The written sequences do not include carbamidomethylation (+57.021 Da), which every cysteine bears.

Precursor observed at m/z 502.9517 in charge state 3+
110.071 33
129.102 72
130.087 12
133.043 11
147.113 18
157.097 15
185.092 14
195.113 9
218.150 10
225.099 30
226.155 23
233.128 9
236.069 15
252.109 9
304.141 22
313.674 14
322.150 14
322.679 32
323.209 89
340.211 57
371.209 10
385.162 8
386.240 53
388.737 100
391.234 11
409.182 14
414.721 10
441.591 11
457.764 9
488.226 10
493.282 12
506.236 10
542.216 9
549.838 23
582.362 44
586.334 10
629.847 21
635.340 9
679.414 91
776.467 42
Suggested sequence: SPHSPPKPPPVPAAK
Confidence in the match: 99%
Lower-ranked matches: none in contention
Error: -1.4 ppm | Intensity explained: 82%
Fragment annotation:
- 110.07: imm(H)
- 129.10: y1-H2O
- 130.09: y1-NH3
- 147.11: y1
- 157.10: a2
- 185.09: b2
- 195.11: internal PP
- 218.15: y2
- 225.10: internal HS
- 226.16: internal PK
- 304.14: b3-H2O
- 322.15: b3
- 323.21: internal PPK
- 340.21: y7++
- 386.24: y4
- 388.74: y8++
- 391.23: internal PPPV
- 409.18: b4
- 414.72: b8++
- 441.59: y13+++
- 488.23: b5-H2O
- 506.24: b5
- 549.84: y11++
- 582.36: y6
- 679.41: y7
- 776.47: y8

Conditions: Conditions of this sample: run type: standard. The method of fragmentation was HCD. The peptides are synthetic standards.